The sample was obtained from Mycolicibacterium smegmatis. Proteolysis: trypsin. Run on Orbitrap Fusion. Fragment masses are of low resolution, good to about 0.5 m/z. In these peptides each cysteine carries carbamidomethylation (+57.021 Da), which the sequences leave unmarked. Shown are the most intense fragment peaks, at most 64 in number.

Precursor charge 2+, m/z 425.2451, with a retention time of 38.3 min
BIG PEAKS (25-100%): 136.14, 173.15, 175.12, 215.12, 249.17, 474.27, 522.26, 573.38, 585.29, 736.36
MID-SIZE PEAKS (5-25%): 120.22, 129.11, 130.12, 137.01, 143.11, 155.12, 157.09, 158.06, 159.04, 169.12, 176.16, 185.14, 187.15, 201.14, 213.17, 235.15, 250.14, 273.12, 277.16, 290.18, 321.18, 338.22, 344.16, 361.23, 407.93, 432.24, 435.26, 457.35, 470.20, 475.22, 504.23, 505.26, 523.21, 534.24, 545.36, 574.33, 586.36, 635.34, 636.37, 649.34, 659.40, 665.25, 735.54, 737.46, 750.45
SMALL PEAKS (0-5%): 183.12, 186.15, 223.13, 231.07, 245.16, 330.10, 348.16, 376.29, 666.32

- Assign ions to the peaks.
  175.12 is y1 +R, 290.18 is y2 +D, 361.23 is y3 +A, 474.27 is y4 +L, 573.38 is y5 +V, 736.36 is y6 +Y, 277.16 is b2 +IY, 376.29 is b3 +V, 157.09 is y1-18, 158.06 is y1-17, 273.12 is y2-17, 344.16 is y3-17, 249.17 is a2, 348.16 is a3, 136.14 is imm. Y, 475.22 is y4 isotope, 574.33 is y5 isotope, 737.46 is y6 isotope

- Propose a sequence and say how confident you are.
  IYVLADR
Estimated probability: 99%
Competing matches: nothing close

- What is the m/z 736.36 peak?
  That peak, m/z 736.36, is y6: the last 6 residues (YVLADR), charge 1+.